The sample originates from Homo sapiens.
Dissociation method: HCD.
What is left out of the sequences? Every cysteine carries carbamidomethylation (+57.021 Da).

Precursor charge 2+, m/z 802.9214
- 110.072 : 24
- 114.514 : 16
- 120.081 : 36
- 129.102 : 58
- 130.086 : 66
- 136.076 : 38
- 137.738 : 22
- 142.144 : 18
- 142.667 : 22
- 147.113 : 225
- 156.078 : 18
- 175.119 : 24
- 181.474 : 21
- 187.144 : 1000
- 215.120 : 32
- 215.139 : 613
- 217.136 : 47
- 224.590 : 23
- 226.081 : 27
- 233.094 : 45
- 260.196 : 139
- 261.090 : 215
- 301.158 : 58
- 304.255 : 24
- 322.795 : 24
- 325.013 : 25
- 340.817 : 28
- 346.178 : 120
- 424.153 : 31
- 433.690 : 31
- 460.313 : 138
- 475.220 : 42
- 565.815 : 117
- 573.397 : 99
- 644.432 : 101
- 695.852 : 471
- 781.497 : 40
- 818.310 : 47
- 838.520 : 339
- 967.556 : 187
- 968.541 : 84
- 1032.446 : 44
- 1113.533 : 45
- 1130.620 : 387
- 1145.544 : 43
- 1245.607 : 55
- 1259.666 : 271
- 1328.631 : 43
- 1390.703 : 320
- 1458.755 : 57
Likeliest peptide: TIMEYEGHALSLLK (99%)
Chemical formula: C72H117N17O22S; Calculated monoisotopic mass: 1603.8280 Da; Measured neutral mass: 1603.828 Da; Residues whose order the peaks leave open: T1-I2, S11-L12
Peak annotations: 187.14 (a2), 215.14 (b2), 695.85 (y12²⁺), 1130.62 (y10), 838.52 (y8), 1390.70 (y12), 1259.67 (y11), 147.11 (y1), 261.09 (internal ME), 967.56 (y9), 260.20 (y2), 460.31 (y4), 346.18 (b3), 565.82 (y10²⁺), 644.43 (y6), 573.40 (y5), 130.09 (y1-NH3), 129.10 (y1-H2O), 233.09 (internal ME-CO), 1032.45 (b9), 1145.54 (b10), 475.22 (b4), 781.50 (y7), 136.08 (imm Y), 424.15 (internal MEY), 110.07 (imm H)